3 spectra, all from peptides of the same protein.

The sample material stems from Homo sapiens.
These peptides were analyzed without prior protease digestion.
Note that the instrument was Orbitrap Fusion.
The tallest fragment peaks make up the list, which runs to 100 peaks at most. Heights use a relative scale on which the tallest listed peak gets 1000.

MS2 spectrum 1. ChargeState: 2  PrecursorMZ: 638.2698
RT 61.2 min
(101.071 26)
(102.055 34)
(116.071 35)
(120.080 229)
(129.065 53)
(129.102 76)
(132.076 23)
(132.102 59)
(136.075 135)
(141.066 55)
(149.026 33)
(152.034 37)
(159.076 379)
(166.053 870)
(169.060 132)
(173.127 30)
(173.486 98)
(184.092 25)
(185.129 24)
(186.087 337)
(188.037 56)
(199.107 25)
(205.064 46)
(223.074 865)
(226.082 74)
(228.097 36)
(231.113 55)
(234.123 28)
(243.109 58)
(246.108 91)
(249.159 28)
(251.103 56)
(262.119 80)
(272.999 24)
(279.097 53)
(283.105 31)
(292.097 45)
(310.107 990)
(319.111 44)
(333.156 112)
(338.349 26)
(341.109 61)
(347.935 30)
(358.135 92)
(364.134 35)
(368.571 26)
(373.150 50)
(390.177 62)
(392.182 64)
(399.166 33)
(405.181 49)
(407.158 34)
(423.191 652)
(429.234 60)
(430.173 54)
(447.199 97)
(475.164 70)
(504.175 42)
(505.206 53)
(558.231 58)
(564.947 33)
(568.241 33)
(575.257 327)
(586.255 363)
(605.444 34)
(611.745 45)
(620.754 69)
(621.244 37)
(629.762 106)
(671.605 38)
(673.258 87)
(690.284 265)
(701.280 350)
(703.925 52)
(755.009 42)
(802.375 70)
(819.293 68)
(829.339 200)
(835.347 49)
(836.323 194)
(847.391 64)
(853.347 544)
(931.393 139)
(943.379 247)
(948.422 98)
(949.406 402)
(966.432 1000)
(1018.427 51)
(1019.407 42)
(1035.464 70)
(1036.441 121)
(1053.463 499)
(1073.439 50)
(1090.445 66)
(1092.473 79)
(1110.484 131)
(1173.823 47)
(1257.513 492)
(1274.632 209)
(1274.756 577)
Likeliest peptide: GQFNQDYLSGM(ox), probability 99%
Matched peaks: b8 = 966.432; y3 = 310.107; y1 = 166.053; y2 = 223.074; y4 = 423.191; b7 = 853.347; b9 = 1053.463; b8-NH3 = 949.406; y2-CH4SO = 159.076; y5 = 586.255; y6 = 701.280; b2 = 186.087; b5 = 575.257; b6 = 690.284; y8 = 943.379; imm F = 120.080; y7 = 829.339; b7-NH3 = 836.323; imm Y = 136.075; b2-NH3 = 169.060; b10 = 1110.484; b9-NH3 = 1036.441; b3 = 333.156; b8-H2O = 948.422; b4 = 447.199; internal NQD = 358.135; y3-CH4SO = 246.108; b6-NH3 = 673.258; internal FN = 262.119; b10-H2O = 1092.473; y9 = 1090.445; internal DYL = 392.182; internal QFN = 390.177; internal NQ = 243.109; b5-NH3 = 558.231; internal DY-CO = 251.103; b4-NH3 = 430.173; internal FNQD = 505.206; internal DY = 279.097; y4-H2O = 405.181; y2-H2O = 205.064; y3-H2O = 292.097; y1-CH4SO = 102.055; internal QDY = 407.158; y5-H2O = 568.241; internal FN-CO = 234.123; imm Q = 101.071

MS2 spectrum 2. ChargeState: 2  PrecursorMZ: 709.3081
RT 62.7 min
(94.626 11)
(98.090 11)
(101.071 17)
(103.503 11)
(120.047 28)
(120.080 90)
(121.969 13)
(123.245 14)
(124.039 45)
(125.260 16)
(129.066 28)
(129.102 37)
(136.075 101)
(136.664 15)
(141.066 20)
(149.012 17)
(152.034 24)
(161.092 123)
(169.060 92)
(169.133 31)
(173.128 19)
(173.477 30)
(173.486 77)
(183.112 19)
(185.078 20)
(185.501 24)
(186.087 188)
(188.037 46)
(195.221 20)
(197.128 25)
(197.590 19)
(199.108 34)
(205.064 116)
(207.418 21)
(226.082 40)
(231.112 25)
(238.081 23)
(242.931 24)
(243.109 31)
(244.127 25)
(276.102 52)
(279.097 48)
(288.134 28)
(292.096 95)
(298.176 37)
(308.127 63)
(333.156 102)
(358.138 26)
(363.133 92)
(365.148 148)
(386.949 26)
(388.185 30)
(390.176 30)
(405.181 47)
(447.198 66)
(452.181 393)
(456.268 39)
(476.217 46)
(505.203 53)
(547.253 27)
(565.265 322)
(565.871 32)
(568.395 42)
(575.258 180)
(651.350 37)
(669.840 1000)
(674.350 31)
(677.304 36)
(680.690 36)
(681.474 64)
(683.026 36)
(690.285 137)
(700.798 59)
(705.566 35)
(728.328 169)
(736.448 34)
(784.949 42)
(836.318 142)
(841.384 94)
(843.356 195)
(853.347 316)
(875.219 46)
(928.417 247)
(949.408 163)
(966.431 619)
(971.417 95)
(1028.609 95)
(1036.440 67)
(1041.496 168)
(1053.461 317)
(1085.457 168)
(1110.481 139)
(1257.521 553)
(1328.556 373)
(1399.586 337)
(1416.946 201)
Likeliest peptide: GQFNQDYLSGM(ox)AA, probability 99%
Matched peaks: b8 = 966.431; b11 = 1257.521; y5 = 452.181; b12 = 1328.556; y6 = 565.265; b9 = 1053.461; b7 = 853.347; y8 = 843.356; b2 = 186.087; b5 = 575.258; y7 = 728.328; y10 = 1085.457; b8-NH3 = 949.408; y4 = 365.148; b7-NH3 = 836.318; b10 = 1110.481; b6 = 690.285; y2 = 161.092; internal GM(ox) = 205.064; b3 = 333.156; imm Y = 136.075; y9 = 971.417; internal SGM(ox) = 292.096; internal SGM(ox)A = 363.133; b2-NH3 = 169.060; imm F = 120.080; b9-NH3 = 1036.440; b4 = 447.198; y3 = 308.127; p-NH3(2+) = 700.798; internal FNQD = 505.203; internal GM(ox)A = 276.102; internal DY = 279.097; internal LSGM(ox) = 405.181; p-CH4SO(2+) = 677.304; internal NQ = 243.109; y5-CH4SO = 388.185; internal QFN = 390.176; y6-H2O = 547.253; internal NQD = 358.138; y3-CH4SO = 244.127; imm Q = 101.071

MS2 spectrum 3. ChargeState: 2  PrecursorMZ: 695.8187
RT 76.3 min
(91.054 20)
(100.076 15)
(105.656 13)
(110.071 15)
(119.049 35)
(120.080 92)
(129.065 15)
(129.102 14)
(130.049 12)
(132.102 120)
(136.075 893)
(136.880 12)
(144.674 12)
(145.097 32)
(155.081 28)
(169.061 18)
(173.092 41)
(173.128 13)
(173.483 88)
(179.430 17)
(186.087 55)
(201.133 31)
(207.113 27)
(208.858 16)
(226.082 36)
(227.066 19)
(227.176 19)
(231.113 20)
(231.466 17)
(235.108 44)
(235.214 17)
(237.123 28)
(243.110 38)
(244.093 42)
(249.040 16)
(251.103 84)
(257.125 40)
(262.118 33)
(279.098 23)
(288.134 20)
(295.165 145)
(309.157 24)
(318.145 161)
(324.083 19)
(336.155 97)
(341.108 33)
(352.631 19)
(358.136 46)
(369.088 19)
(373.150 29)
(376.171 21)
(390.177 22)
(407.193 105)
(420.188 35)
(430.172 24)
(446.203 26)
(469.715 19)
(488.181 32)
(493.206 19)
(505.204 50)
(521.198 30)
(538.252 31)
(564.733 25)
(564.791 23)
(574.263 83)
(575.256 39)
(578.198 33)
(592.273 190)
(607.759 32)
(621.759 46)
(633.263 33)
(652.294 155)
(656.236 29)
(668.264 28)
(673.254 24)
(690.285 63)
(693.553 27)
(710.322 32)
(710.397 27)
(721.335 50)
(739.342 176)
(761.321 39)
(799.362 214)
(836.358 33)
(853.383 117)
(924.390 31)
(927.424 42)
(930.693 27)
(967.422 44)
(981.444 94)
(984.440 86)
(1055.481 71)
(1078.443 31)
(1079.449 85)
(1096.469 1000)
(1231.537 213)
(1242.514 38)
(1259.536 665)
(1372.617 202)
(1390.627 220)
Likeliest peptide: ATYAGQFNQDYL, probability 99%
Matched peaks: b10 = 1096.469; imm Y = 136.075; b11 = 1259.536; p = 1390.627; y6 = 799.362; a11 = 1231.537; b6 = 592.273; b7 = 739.342; b3-H2O = 318.145; y5 = 652.294; y2 = 295.165; y1 = 132.102; b8 = 853.383; b4 = 407.193; b3 = 336.155; b9 = 981.444; imm F = 120.080; y8 = 984.440; b10-NH3 = 1079.449; internal DY-CO = 251.103; b6-H2O = 574.263; y9 = 1055.481; internal GQ = 186.087; internal FNQD = 505.204; b7-H2O = 721.335; internal NQD = 358.136; y8-NH3 = 967.422; internal YA = 235.108; y7 = 927.424; internal QD = 244.093; b2 = 173.092; internal AGQ = 257.125; b11-NH3 = 1242.514; internal NQ = 243.110; internal YAGQ = 420.188; b8-NH3 = 836.358; internal FN = 262.118; a2 = 145.097; y4 = 538.252; internal NQDY = 521.198; b2-H2O = 155.081; internal YA-CO = 207.113; b5-H2O = 446.203; internal DY = 279.098; internal QFN = 390.177; internal AG = 129.065

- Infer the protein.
  Annexin A11 (ANXA11, P50995).

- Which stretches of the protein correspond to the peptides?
  ATYAGQFNQDYL (43-54), GQFNQDYLSGM (47-57), GQFNQDYLSGMAA (47-59).

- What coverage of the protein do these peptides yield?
  3% of the protein: 17 of 505 residues.